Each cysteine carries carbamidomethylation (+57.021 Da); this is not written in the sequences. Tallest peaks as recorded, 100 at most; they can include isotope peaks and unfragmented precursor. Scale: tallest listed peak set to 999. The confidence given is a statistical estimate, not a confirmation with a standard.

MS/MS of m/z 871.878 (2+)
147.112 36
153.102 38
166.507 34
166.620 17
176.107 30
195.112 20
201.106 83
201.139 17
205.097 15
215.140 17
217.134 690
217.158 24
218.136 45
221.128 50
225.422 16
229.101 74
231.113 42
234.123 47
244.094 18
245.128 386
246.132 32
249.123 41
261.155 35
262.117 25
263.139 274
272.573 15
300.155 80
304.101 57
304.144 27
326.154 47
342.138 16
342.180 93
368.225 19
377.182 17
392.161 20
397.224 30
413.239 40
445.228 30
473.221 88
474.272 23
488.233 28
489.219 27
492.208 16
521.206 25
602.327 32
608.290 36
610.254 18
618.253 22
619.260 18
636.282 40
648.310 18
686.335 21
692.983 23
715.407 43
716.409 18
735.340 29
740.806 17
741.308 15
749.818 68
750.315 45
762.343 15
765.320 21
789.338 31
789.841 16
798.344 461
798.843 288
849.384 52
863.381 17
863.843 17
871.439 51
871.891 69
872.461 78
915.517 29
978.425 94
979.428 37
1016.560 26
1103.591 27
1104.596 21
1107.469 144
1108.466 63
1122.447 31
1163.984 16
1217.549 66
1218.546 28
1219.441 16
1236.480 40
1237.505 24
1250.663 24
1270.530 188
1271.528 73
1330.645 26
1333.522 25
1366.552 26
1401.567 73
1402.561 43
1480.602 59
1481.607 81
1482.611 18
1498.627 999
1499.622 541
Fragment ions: 263.139 y2; 377.182 y3; 492.208 y4; 648.310 y5; 735.340 y6; 849.384 y7; 978.425 y8; 1107.469 y9; 1270.530 y10; 1401.567 y11; 1498.627 y12; 749.818 y12^2+; 798.344 y13^2+; 245.128 b2; 342.180 b3; 473.221 b4; 636.282 b5; 765.320 b6; 1480.602 b12; 740.806 b12^2+; 789.338 b13^2+; 1481.607 y12-NH3; 217.134 a2; 445.228 a4; 608.290 a5; 195.112 internal PP; 201.106 internal PM-CO; 229.101 internal PM; 244.094 internal EN; 326.154 internal PPM; 392.161 internal PMY; 489.219 internal PPMY; 521.206 internal PMYE; 618.253 internal PPMYE; 218.136 a2 isotope; 246.132 b2 isotope; 619.260 internal PPMYE isotope; 741.308 b12^2+ isotope; 750.315 y12^2+ isotope; 789.841 b13^2+ isotope; 798.843 y13^2+ isotope; 979.428 y8 isotope; 1108.466 y9 isotope; 1271.528 y10 isotope; 1402.561 y11 isotope; 1482.611 y12-NH3 isotope; 1499.622 y12 isotope
Sequence: FPPMYEENSRDNPF
Conf.: 0.99
Alternative assignments: none
Modified residues: none
Formula: C78H107N19O25S
Bond coverage: 13 of 13
Source protein: Secretogranin-2 (SCG2, P20616)
Position in protein: 165-178
Residues whose order the peaks leave open: none

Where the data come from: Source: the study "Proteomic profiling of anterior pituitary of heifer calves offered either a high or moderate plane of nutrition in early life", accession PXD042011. Species sampled: Bos taurus. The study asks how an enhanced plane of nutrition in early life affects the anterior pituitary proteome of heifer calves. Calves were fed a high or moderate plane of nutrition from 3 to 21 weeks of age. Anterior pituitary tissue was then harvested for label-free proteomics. Experimental condition: material: anterior pituitary; time: 21 weeks of age. enzyme=trypsin. Acquisition details: instrument Q Exactive HF, fragmentation HCD.